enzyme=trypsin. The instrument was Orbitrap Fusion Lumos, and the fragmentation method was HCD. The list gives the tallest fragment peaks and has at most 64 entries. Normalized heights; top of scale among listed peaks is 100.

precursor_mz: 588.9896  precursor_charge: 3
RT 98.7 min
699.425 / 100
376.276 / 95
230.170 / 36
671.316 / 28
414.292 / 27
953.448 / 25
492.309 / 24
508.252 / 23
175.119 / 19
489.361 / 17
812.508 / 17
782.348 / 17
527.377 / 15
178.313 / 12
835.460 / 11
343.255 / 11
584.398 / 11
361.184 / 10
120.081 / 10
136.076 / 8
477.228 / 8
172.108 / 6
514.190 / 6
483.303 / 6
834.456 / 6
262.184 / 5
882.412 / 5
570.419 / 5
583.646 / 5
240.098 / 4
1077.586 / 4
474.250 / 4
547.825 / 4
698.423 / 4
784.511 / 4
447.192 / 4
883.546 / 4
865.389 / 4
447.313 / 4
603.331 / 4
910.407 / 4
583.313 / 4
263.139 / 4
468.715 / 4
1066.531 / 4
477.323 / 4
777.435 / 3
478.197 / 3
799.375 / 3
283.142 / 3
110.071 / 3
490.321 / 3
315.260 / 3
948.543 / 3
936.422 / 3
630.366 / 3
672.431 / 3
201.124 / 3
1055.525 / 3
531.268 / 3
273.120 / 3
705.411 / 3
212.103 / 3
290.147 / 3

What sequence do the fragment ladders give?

Since the precursor at m/z 588.9896 has charge 3+, its neutral mass is 1763.947 Da.

With water plus a proton (19.018) as the starting point, the y ladder from the C-terminus reads:
y1 175.119: +156.101 = R
y2 290.147: +115.028 = D
y3 361.184: +71.037 = A
y4 508.252: +147.068 = F
y5 671.316: +163.064 = Y
y6 799.375: +128.059 = Q
y7 882.412: +83.037 = T(-18.01)
y8 953.448: +71.036 = A
y9 1066.531: +113.083 = L/I
Remainder from the last y ion to MH+: 698.42 = an open gap

b ions, from the N-terminus, starting at a proton (1.007):
b1 343.255: +342.248 = L/I with the terminal +229.16
b2 414.292: +71.037 = A
b3 527.377: +113.085 = L/I
b4 584.398: +57.021 = G
b5 699.425: +115.027 = D
b6 812.508: +113.083 = L/I
b7 883.546: +71.038 = A

The assignment is [+229.1629]-LAIGDLAT[-18.0106]QYFADR, and calculation gives its mass as 1763.941 Da. Caveat: nothing in these steps tells L from I.

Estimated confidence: 90%
Explained peaks:
699.425	b5
230.170	cleaved tag
671.316	y5
414.292	b2
953.448	y8
508.252	y4
175.119	y1
812.508	b6
782.348	y6-NH3
527.377	b3
343.255	b1
584.398	b4
361.184	y3
120.081	F immonium
136.076	Y immonium
477.228	y8²⁺
882.412	y7
583.646	precursor-NH3³⁺+i
784.511	a6
883.546	b7
865.389	y7-NH3
583.313	precursor-NH3³⁺
468.715	y8-NH3²⁺
1066.531	y9
799.375	y6
283.142	int(AT[-18.0106]Q)
315.260	a1
936.422	y8-NH3
273.120	y2-NH3
212.103	int(T[-18.0106]Q)
290.147	y2